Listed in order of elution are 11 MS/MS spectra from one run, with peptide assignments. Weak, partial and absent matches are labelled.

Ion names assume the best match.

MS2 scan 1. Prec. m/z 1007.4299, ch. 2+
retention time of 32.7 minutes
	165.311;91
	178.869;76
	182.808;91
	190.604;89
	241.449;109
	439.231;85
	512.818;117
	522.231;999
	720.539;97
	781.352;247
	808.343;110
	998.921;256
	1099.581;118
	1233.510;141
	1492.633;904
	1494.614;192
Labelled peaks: 781.352 y9, 1492.633 y16, 522.231 b4, 1233.510 b11, 998.921 parent-NH3++
Proposed sequence: RYSDPAQNGEDSSGSGGSSR
Confidence: 60%
Not ruled out: none in contention

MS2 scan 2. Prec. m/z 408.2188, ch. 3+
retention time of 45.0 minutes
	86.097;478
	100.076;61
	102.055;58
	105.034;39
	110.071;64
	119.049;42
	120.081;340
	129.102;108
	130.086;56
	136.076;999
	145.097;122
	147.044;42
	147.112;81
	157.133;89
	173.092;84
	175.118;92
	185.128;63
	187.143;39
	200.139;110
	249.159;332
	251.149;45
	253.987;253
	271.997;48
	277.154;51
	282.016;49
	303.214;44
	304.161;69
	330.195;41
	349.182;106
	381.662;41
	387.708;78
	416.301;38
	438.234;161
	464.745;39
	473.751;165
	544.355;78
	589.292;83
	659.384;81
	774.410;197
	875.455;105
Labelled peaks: 147.112 y1, 303.214 y2, 416.301 y3, 544.355 y4, 659.384 y5, 330.195 y5++, 774.410 y6, 387.708 y6++, 875.455 y7, 438.234 y7++, 473.751 y8++, 277.154 b2, 129.102 y1-H2O, 130.086 y1-NH3, 200.139 y3-NH3++, 464.745 y8-H2O++, 249.159 a2, 145.097 internal AT-CO, 157.133 internal LA-CO, 173.092 internal AT, 185.128 internal LA, 86.097 imm(L/I), 136.076 imm(Y)
Proposed sequence: YLATDDQIRK
Confidence: 99%
Not ruled out: none in contention
Elemental formula: C53H87N15O18; Calculated monoisotopic mass: 1221.6354 Da; Precursor error: -0.6 ppm; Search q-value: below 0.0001

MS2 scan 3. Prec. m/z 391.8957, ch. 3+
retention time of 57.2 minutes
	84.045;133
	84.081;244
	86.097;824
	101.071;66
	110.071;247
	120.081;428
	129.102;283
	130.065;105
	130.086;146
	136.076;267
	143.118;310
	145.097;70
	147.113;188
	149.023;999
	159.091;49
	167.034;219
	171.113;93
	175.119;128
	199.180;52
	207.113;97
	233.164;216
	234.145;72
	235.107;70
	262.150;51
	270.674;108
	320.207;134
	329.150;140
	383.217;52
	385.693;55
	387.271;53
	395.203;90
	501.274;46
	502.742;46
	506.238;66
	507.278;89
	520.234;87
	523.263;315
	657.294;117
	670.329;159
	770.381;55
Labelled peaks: 147.113 y1, 234.145 y2, 507.278 y5, 129.102 y1-H2O, 130.086 y1-NH3, 84.081 imm(K-NH3), 159.091 imm(W)
Proposed sequence: RKPWVSSVSK
Confidence: 90%
Not ruled out: none in contention
Elemental formula: C53H88N16O14; Calculated monoisotopic mass: 1172.6666 Da; Precursor error: -1.1 ppm; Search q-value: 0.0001

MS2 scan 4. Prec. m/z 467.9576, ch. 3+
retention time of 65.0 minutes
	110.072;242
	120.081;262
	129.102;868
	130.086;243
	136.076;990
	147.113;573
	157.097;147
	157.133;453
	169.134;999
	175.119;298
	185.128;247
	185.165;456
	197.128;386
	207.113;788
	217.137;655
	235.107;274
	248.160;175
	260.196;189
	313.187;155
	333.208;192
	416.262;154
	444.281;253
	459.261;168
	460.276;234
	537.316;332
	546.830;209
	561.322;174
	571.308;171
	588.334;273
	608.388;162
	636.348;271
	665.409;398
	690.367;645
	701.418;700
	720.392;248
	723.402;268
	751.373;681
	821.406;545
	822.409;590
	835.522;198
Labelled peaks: 147.113 y1, 608.388 y5, 665.409 y6, 333.208 y6++, 835.522 y8, 546.830 y11++, 129.102 y1-H2O, 130.086 y1-NH3, 110.072 imm(H)
Proposed sequence: IPVSGIGIGPVHKK
Confidence: 90%
Not ruled out: none in contention
Elemental formula: C65H112N18O16; Calculated monoisotopic mass: 1400.8504 Da; Precursor error: +0.4 ppm; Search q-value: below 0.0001

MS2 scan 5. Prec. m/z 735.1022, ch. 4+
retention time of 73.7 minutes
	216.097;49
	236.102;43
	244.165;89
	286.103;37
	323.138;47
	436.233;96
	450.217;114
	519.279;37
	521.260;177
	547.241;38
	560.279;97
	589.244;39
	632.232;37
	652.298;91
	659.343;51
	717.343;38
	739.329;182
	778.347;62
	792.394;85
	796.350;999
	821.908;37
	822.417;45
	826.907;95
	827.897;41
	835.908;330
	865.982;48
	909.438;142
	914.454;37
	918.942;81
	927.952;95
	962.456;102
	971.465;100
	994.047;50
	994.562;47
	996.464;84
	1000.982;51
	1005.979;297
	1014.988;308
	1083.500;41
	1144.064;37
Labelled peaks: 450.217 y4, 521.260 y5, 652.298 y6, 739.329 y7, 796.350 y8, 909.438 y9, 996.464 y10, 1083.500 y11, 547.241 b5, 792.394 b16++, 835.908 b17++, 927.952 b19++, 971.465 b20++, 1014.988 b21++, 778.347 y8-H2O, 286.103 b3-H2O, 826.907 b17-H2O++, 918.942 b19-H2O++, 962.456 b20-H2O++, 1005.979 b21-H2O++
Proposed sequence: SSESRPGPSTSSRPGLSPSSSIGSMASSEK
Confidence: 90%
Not ruled out: none in contention
Elemental formula: C117H197N37O49S; Calculated monoisotopic mass: 2936.3782 Da; Precursor error: +0.5 ppm; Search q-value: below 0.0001

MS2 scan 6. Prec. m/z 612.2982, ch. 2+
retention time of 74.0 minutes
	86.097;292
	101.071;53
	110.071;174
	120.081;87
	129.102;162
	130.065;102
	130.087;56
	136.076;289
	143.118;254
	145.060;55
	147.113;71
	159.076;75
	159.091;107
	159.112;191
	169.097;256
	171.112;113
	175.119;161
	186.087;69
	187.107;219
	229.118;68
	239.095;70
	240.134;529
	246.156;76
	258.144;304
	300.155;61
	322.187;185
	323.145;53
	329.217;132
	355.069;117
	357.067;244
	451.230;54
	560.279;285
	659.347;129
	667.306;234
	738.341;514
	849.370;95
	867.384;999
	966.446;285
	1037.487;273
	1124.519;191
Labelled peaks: 175.119 y1, 322.187 y2, 451.230 y3, 667.306 y5, 738.341 y6, 867.384 y7, 966.446 y8, 1037.487 y9, 1124.519 y10, 187.107 b2, 258.144 b3, 849.370 y7-H2O, 169.097 b2-H2O, 240.134 b3-H2O, 159.112 a2, 143.118 internal AV-CO, 159.076 internal SA, 171.112 internal AV, 229.118 internal VE, 300.155 internal AVE, 120.081 imm(F)
Proposed sequence: VSAVEASEEFR
Confidence: 99%
Not ruled out: none in contention
Elemental formula: C52H82N14O20; Calculated monoisotopic mass: 1222.5830 Da; Precursor error: -0.9 ppm; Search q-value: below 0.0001

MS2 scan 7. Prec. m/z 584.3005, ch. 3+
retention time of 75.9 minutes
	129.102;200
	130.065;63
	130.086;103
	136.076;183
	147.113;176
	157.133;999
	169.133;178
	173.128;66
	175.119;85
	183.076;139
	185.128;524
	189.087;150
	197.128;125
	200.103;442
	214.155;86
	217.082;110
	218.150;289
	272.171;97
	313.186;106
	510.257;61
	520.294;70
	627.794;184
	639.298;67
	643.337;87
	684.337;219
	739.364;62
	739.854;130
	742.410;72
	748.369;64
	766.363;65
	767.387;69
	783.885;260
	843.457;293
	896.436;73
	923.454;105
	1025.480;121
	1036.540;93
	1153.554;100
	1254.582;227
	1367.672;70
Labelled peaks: 147.113 y1, 218.150 y2, 510.257 y4, 639.298 y5, 767.387 y6, 896.436 y7, 1025.480 y8, 1254.582 y10, 627.794 y10++, 1367.672 y11, 684.337 y11++, 748.369 y12++, 783.885 y13++, 185.128 b2, 129.102 y1-H2O, 130.086 y1-NH3, 739.364 y12-H2O++, 739.854 y12-NH3++, 157.133 a2, 200.103 internal AQ, 313.186 internal LAQ, 136.076 imm(Y)
Proposed sequence: ALAQITQEEKEYEAK
Confidence: 99%
Not ruled out: none in contention
Elemental formula: C76H123N19O28; Calculated monoisotopic mass: 1749.8785 Da; Precursor error: +0.7 ppm; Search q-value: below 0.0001

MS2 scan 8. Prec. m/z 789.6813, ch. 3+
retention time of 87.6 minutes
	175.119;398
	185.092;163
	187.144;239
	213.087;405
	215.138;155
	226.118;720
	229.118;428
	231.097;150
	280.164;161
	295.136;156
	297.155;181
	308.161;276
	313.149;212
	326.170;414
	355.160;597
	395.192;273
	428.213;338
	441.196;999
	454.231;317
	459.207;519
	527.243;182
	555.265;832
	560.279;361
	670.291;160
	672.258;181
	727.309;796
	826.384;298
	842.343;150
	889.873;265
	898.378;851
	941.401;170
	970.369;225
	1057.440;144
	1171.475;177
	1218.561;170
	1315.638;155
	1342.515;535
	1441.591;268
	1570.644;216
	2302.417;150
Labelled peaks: 175.119 y1, 555.265 y5, 670.291 y6, 727.309 y7, 826.384 y8, 941.401 y9, 1171.475 y11, 1342.515 y13, 1441.591 y14, 1570.644 y15, 898.378 y17++, 231.097 b2, 459.207 b4, 355.160 y7-H2O++, 889.873 y17-NH3++, 213.087 b2-H2O, 326.170 b3-H2O, 441.196 b4-H2O, 187.144 internal TL-CO, 215.138 internal TL, 226.118 internal PQ, 229.118 internal LD, 454.231 internal DLPQ
Proposed sequence: ETLDLPQEVGNDDDVGDGGHER
Confidence: 99%
Not ruled out: none in contention
Elemental formula: C95H147N29O42; Calculated monoisotopic mass: 2366.0258 Da; Precursor error: -1.6 ppm; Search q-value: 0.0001

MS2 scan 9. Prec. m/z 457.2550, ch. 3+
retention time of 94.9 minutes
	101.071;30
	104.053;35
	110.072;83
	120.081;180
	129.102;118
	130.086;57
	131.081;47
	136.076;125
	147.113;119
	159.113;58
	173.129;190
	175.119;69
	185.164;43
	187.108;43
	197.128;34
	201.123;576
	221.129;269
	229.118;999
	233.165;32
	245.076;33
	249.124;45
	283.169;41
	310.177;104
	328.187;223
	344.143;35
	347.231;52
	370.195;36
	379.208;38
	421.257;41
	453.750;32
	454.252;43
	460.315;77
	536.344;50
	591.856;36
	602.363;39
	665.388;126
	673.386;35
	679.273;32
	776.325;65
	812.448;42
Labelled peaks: 147.113 y1, 347.231 y3, 460.315 y4, 379.208 b3, 129.102 y1-H2O, 130.086 y1-NH3, 679.273 b6-NH3, 101.071 imm(Q), 104.053 imm(M), 110.072 imm(H)
Proposed sequence: LQHMADTLLSIK
Confidence: 90%
Not ruled out: none in contention
Elemental formula: C60H104N16O18S; Calculated monoisotopic mass: 1368.7435 Da; Precursor error: -0.3 ppm; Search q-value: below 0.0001

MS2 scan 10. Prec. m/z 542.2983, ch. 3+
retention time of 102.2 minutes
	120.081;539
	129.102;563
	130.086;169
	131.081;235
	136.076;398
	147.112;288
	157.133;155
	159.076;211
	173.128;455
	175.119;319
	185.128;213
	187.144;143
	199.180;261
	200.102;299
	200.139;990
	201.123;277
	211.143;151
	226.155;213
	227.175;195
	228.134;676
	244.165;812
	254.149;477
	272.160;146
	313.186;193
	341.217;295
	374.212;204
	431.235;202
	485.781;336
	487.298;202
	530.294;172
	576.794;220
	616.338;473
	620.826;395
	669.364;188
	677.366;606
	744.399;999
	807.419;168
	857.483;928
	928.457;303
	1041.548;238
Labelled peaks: 147.112 y1, 244.165 y2, 530.294 y5, 677.366 y6, 928.457 y8, 1041.548 y9, 620.826 y11++, 159.076 b2, 272.160 b3, 129.102 y1-H2O, 130.086 y1-NH3, 226.155 y2-H2O, 228.134 y4-H2O++, 576.794 y10-NH3++, 254.149 b3-H2O, 131.081 a2, 313.186 internal LAQ, 120.081 imm(F)
Proposed sequence: ASILAQINHFGQTPK
Confidence: 99%
Not ruled out: none in contention
Elemental formula: C73H117N21O21; Calculated monoisotopic mass: 1623.8733 Da; Precursor error: -0.1 ppm; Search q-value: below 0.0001

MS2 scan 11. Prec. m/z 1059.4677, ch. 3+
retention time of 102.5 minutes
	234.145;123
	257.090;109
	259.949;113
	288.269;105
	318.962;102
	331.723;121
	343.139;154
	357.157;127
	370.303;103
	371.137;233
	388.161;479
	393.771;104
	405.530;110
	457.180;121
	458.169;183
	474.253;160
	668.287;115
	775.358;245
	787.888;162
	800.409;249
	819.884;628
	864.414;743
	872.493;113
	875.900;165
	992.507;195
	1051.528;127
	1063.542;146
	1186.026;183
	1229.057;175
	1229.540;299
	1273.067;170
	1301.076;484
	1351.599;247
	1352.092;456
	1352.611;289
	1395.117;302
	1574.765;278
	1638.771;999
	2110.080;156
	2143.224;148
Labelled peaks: 234.145 y2, 668.287 y6, 864.414 y8, 992.507 y9, 1063.542 y10, 1638.771 y15, 819.884 y15++, 1229.057 y22++, 1301.076 y24++, 1351.599 y25++, 1395.117 y26++, 388.161 b3, 1574.765 y15-CH4SO, 787.888 y15-CH4SO++, 371.137 b3-NH3, 457.180 b4-H2O, 458.169 b4-NH3, 1352.092 y25++ 13C
Proposed sequence: SNWSTGSSDTNSWQPFSDEAKPVM(ox)ESASK
Confidence: 90%
Not ruled out: none in contention
Elemental formula: C134H198N36O52S; Calculated monoisotopic mass: 3175.3677 Da; Precursor error: +4.3 ppm; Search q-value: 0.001

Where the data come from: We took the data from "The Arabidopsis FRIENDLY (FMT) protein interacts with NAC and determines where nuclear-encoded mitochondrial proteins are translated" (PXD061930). Taxon: Arabidopsis thaliana. Seedlings grown 8 days in liquid medium, labelled 6 h with 100 µM biotin (optionally 1 h cycloheximide pre-treatment); streptavidin purification of biotinylated proteins, on-bead trypsin digestion; EASY-nLC 1000 with Q Exactive Plus. Sample conditions: material: seedlings; time: 8 days growth, 6 h biotin labelling; medium: liquid medium; extract: streptavidin-purified biotinylated proteins, on-bead trypsin digest. The proteins had been digested by trypsin. The experiment used Q Exactive Plus as its mass spectrometer.